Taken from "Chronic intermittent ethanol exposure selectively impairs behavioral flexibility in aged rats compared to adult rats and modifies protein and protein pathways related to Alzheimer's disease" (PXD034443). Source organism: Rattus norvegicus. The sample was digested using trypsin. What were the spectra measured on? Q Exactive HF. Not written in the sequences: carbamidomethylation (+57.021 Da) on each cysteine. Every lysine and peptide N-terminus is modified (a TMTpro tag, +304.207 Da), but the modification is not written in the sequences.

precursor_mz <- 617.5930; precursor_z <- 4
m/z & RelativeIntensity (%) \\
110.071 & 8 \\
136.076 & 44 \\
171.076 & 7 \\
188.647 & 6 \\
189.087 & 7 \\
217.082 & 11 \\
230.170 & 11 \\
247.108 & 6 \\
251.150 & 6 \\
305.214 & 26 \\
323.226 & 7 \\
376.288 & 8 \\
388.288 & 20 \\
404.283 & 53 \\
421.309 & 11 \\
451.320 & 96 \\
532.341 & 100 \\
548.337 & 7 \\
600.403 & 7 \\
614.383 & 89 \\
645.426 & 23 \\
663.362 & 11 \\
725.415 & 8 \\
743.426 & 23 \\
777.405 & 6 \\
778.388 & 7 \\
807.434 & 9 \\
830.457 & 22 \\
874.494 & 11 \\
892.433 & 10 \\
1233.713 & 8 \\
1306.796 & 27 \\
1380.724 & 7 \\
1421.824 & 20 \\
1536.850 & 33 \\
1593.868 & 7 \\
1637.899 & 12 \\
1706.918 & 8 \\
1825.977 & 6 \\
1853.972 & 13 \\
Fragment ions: 451.320 [y1+], 614.383 [y2+], 743.426 [y3+], 830.457 [y4+], 1593.868 [y8+], 404.283 [b1+], 532.341 [b2+], 645.426 [b3+], 874.494 [b5+], 1306.796 [b6+], 1421.824 [b7+], 1536.850 [b8+], 1637.899 [b9+], 1853.972 [b11+], 725.415 [y3-H2O+], 1706.918 [b10-H2O+], 376.288 [a1+], 1825.977 [a11+], 171.076 [internal-TS-H2O], 189.087 [internal-TS], 217.082 [internal-DT], 548.337 [internal-DK], 663.362 [internal-DKD], 777.405 [internal-NDKD], 778.388 [internal-DKDD], 136.076 [imm(Y)], 305.214 [whole tag]
Assignment: VQINDKDDTSEYK (confidence 99%)
Modified residues: only the fixed ones
Elemental formula: C89[13C]21H178N20[15N]6O36
Theoretical neutral mass: 2466.3424 Da
Error: +0.2 ppm
Share of listed intensity explained: 86%
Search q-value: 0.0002
Protein: Son of sevenless homolog 1 (Drosophila) (Sos1, A6H9Q3)
Location: 499-511
Residues whose order the peaks leave open: N4-D5